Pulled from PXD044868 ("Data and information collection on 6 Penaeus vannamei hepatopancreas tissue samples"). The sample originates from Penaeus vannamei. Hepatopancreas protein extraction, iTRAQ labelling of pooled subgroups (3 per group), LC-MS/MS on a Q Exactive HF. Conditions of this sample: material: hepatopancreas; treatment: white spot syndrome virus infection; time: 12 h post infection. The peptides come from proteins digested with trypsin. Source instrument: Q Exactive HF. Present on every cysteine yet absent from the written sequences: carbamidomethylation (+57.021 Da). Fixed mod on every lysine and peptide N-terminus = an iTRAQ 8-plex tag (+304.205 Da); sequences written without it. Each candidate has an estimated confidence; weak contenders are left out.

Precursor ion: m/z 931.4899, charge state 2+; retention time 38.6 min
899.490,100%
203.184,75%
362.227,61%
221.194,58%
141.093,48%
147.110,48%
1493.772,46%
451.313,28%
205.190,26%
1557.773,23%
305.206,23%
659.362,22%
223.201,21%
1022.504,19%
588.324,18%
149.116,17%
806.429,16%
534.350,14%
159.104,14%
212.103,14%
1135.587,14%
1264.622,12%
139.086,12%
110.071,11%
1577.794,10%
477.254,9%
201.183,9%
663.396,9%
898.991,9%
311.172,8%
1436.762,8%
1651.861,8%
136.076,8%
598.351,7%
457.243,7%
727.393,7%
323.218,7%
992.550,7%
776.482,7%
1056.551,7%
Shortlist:
1. GPEAFSEIEM(ox)K (prob. 99%)
Modifications: oxidation on M10
Molecular formula: C68[13C]14H132N18[15N]2O26S
Precursor error: -5.4 ppm
Termini: one end was not made by the enzyme
Interpreted peaks:
y1	451.313
y2	598.351
y3	727.393
y6	1056.551
b1	362.227
b3	588.324
b4	659.362
b5	806.429
b7	1022.504
b8	1135.587
b9	1264.622
y2-CH4SO	534.350
y3-CH4SO	663.396
y6-CH4SO	992.550
precursor-CH4SO++	899.490